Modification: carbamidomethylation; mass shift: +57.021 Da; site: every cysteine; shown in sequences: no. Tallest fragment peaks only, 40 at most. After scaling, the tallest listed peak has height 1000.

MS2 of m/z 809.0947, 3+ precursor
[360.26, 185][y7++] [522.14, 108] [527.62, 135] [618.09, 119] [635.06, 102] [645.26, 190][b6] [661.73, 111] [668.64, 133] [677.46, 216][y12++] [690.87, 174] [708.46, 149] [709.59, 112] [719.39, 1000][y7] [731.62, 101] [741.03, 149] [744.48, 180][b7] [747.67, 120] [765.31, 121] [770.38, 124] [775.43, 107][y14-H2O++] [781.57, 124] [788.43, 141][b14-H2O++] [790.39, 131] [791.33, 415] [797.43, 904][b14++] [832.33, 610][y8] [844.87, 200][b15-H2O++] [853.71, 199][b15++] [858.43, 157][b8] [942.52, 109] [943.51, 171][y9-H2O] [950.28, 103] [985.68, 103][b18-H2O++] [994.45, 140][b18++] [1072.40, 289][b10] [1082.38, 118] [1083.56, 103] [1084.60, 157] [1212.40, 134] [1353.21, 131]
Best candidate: LTTSEIVNTIYDNELPAIAGYK
Probability: 90%
Molecular formula: C109H173N25O37
Calculated mass: 2424.2424 Da
Precursor error: +8.2 ppm
Explained intensity: 59%
Bonds covered: 7 of 21
Protein: Peptidase C39-like domain-containing protein (CLNEO_23440, A0A136WCX2)
Position in protein: 308-329
Observed mass: 2424.262 Da
Residues the ladder does not order: L1-I6, T9-I10, Y11-E14, P16-I18, A19-K22

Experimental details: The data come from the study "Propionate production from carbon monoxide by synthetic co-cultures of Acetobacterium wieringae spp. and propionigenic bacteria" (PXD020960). Species in the dataset: Acetobacterium wieringae and Anaerotignum neopropionicum DSM 3847. Sample details: strain: Acetobacterium wieringae strain JM + Anaerotignum neopropionicum DSM 3847; material: cell pellet; treatment: carbon monoxide with 20 mM acetate; medium: basal medium with 1 mM formate, 0.1 g/L yeast extract, 20 mM acetate, CO/N2/CO2 (50:30:20) headspace; time: day 15; extract: SDS lysate, in-gel trypsin digest; fraction: gel slice 2. Protease for the digest: trypsin. Precursors were fragmented using CID; instrument: LTQ Orbitrap. Fragments were measured at unit resolution, so match them within 0.5 m/z.